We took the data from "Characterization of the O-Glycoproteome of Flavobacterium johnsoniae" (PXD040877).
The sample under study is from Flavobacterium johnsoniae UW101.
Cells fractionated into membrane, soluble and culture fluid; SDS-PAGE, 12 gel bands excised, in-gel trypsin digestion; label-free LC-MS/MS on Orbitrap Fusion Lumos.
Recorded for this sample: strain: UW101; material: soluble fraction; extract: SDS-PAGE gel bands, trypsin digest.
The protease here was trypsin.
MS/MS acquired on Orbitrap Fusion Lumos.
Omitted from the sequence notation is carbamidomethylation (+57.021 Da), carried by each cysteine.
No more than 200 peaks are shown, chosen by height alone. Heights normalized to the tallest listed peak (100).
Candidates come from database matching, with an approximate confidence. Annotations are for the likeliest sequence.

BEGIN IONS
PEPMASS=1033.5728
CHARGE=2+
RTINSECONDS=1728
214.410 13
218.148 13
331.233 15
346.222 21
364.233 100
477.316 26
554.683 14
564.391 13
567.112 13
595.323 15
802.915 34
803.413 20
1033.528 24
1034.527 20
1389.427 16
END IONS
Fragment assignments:
218.148 → y(2)
331.233 → y(3)
364.233 → b(3)
477.316 → b(4)
346.222 → b(3)-H2O
802.915 → b(15)-H2O²⁺
803.413 → b(15)-H2O²⁺+i
Suggested sequence: LLHIINNAHDHVSSALIAK
Confidence: 0.60
Neutral mass: 2065.131 Da